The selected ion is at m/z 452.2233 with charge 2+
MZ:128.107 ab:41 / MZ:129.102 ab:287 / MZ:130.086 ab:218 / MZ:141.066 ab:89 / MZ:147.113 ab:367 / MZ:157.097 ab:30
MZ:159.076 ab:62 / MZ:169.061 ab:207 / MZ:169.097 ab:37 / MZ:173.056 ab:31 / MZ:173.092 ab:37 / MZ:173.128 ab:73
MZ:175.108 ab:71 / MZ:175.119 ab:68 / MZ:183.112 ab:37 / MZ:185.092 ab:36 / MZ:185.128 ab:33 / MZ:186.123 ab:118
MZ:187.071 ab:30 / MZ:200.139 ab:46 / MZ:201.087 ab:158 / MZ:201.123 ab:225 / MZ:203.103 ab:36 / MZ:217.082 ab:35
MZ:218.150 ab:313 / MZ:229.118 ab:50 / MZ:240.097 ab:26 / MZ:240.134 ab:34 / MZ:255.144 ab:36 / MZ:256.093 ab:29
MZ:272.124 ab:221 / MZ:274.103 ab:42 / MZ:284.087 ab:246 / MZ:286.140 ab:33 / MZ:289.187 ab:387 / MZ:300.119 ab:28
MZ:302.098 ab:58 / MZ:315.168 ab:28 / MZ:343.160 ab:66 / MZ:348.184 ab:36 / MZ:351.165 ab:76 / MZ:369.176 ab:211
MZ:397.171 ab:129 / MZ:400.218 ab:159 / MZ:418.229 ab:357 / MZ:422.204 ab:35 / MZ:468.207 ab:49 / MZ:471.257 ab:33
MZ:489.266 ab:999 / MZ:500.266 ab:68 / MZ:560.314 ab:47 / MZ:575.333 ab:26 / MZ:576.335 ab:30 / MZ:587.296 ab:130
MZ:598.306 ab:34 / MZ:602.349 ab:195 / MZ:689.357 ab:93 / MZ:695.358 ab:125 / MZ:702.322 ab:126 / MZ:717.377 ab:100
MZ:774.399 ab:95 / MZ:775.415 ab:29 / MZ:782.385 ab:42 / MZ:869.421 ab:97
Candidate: EGDLAEAAK, 99%
Calculated monoisotopic mass: 902.4345 Da
Precursor mass error: -2.7 ppm
Intensity explained: 72%
Backbone bonds with an ion: 8 of 8
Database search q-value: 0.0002
Neutral mass: 902.432 Da
Peaks accounted for:
MZ:128.107 ab:41 assignment:none / MZ:129.102 ab:287 assignment:y_1-H2O / MZ:130.086 ab:218 assignment:y_1-NH3 / MZ:141.066 ab:89 assignment:none / MZ:147.113 ab:367 assignment:y_1 / MZ:157.097 ab:30 assignment:none
MZ:159.076 ab:62 assignment:a_2 / MZ:169.061 ab:207 assignment:b_2-H2O / MZ:169.097 ab:37 assignment:none / MZ:173.056 ab:31 assignment:internal GD / MZ:173.092 ab:37 assignment:internal AE-CO / MZ:173.128 ab:73 assignment:none
MZ:175.108 ab:71 assignment:none / MZ:175.119 ab:68 assignment:none / MZ:183.112 ab:37 assignment:none / MZ:185.092 ab:36 assignment:none / MZ:185.128 ab:33 assignment:internal LA / MZ:186.123 ab:118 assignment:none
MZ:187.071 ab:30 assignment:b_2 / MZ:200.139 ab:46 assignment:y_2-H2O / MZ:201.087 ab:158 assignment:internal AE / MZ:201.123 ab:225 assignment:y_2-NH3 / MZ:203.103 ab:36 assignment:none / MZ:217.082 ab:35 assignment:none
MZ:218.150 ab:313 assignment:y_2 / MZ:229.118 ab:50 assignment:internal DL / MZ:240.097 ab:26 assignment:none / MZ:240.134 ab:34 assignment:none / MZ:255.144 ab:36 assignment:none / MZ:256.093 ab:29 assignment:none
MZ:272.124 ab:221 assignment:internal AEA / MZ:274.103 ab:42 assignment:a_3 / MZ:284.087 ab:246 assignment:b_3-H2O / MZ:286.140 ab:33 assignment:internal GDL / MZ:289.187 ab:387 assignment:y_3 / MZ:300.119 ab:28 assignment:none
MZ:302.098 ab:58 assignment:b_3 / MZ:315.168 ab:28 assignment:none / MZ:343.160 ab:66 assignment:internal AEAA / MZ:348.184 ab:36 assignment:none / MZ:351.165 ab:76 assignment:none / MZ:369.176 ab:211 assignment:none
MZ:397.171 ab:129 assignment:b_4-H2O / MZ:400.218 ab:159 assignment:y_4-H2O / MZ:418.229 ab:357 assignment:y_4 / MZ:422.204 ab:35 assignment:none / MZ:468.207 ab:49 assignment:b_5-H2O / MZ:471.257 ab:33 assignment:y_5-H2O
MZ:489.266 ab:999 assignment:y_5 / MZ:500.266 ab:68 assignment:none / MZ:560.314 ab:47 assignment:none / MZ:575.333 ab:26 assignment:none / MZ:576.335 ab:30 assignment:none / MZ:587.296 ab:130 assignment:none
MZ:598.306 ab:34 assignment:none / MZ:602.349 ab:195 assignment:y_6 / MZ:689.357 ab:93 assignment:none / MZ:695.358 ab:125 assignment:none / MZ:702.322 ab:126 assignment:none / MZ:717.377 ab:100 assignment:y_7
MZ:774.399 ab:95 assignment:y_8 / MZ:775.415 ab:29 assignment:none / MZ:782.385 ab:42 assignment:none / MZ:869.421 ab:97 assignment:none

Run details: organism=Marchantia polymorpha. Cleavage enzyme: trypsin. Precursors were fragmented using HCD; instrument: Orbitrap Exploris 480.